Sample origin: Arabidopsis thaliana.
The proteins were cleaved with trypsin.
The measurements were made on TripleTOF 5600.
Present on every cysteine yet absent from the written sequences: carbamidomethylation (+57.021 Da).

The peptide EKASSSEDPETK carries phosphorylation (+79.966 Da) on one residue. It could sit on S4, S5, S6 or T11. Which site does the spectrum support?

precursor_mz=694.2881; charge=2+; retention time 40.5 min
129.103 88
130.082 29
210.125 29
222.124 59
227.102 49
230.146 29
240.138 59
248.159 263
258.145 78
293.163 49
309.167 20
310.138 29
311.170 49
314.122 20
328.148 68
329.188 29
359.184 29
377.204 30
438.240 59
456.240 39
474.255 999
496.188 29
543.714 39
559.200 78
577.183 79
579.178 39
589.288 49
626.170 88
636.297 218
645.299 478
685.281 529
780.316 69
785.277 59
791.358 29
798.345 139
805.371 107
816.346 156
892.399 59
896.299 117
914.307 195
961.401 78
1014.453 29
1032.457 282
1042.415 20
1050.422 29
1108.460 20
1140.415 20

The modification is on S4: EKAS[Phospho]SSEDPETK. The observation of b4 at 496.188 and y8 at 892.399 is consistent with S4 and inconsistent with S5. The modification must be on S4, not on S6, to fit b4 at 496.188, y7 at 805.371 and y8 at 892.399. For y2 at 248.159, y4 at 474.255 and b8 at 914.307, S4 gives a match and placement on T11 gives none.

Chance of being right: 0.95
What each peak is:
| m/z | ion |
|---|---|
| 129.103 | y1-H2O |
| 227.102 | PE internal |
| 230.146 | a2 |
| 240.138 | b2-H2O |
| 248.159 | y2 |
| 258.145 | b2 |
| 311.170 | b3-H2O |
| 329.188 | b3 |
| 377.204 | y3 |
| 456.240 | y4-H2O |
| 474.255 | y4 |
| 496.188 | b4 |
| 589.288 | y5 |
| 645.299 | precursor-H3PO4^2 |
| 685.281 | precursor-H2O^2 |
| 805.371 | y7 |
| 816.346 | b8-H3PO4 |
| 892.399 | y8 |
| 896.299 | b8-H2O |
| 914.307 | b8 |
| 961.401 | y9-H3PO4 |
| 1032.457 | y10-H3PO4 |
| 1042.415 | b10-H3PO4 |
| 1140.415 | b10 |